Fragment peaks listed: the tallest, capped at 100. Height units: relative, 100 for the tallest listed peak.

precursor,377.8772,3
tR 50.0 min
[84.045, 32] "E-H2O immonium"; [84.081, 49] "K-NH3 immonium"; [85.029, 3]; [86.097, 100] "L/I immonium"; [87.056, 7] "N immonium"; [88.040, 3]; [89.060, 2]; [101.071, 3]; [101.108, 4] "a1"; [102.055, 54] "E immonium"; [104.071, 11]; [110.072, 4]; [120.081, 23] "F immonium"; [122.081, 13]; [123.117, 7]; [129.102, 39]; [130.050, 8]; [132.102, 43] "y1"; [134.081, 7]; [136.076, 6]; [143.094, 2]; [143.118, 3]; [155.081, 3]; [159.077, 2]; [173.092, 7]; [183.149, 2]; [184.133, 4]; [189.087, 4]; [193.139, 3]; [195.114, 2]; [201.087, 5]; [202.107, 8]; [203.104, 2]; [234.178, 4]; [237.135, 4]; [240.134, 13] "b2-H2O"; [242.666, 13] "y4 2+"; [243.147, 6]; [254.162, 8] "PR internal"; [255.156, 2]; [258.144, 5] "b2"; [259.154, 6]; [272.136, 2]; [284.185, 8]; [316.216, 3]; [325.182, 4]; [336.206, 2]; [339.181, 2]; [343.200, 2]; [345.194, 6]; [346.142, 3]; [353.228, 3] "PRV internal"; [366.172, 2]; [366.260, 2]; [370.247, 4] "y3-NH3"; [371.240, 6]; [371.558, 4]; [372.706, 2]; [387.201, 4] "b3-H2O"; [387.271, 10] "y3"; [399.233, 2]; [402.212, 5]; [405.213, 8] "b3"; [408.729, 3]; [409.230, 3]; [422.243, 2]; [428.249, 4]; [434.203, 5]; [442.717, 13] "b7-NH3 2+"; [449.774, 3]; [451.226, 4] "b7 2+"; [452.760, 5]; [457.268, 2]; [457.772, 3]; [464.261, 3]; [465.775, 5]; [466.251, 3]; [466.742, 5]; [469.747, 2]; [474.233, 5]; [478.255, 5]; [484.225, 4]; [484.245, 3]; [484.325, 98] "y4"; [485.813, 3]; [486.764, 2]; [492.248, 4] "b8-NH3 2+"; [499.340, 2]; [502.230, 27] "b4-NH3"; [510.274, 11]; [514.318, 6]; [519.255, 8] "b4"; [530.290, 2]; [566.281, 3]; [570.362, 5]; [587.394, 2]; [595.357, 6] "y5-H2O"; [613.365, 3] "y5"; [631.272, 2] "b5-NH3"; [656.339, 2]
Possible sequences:
#1 KEFNEPRVL [99%]
Modified residues: none
Chemical formula: C51H82N14O15
Precursor error: +1.2 ppm
Matched intensity: 62%
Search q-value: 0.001
Protein match: Protein furry homolog-like (FRYL, O94915)
Position in protein: 1670-1678
Taxon: Homo sapiens
Observed mass: 1130.610 Da

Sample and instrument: Species sampled: Homo sapiens. Conditions of this sample: strain: HMy2.C1R transfected with HLA-B*40:02; material: B lymphoblastoid cells; extract: HLA class I-bound peptides (W6/32 immunoaffinity, acid elution). The samples were not digested with a protease. Fragmentation was carried out by HCD, with Q Exactive as the instrument.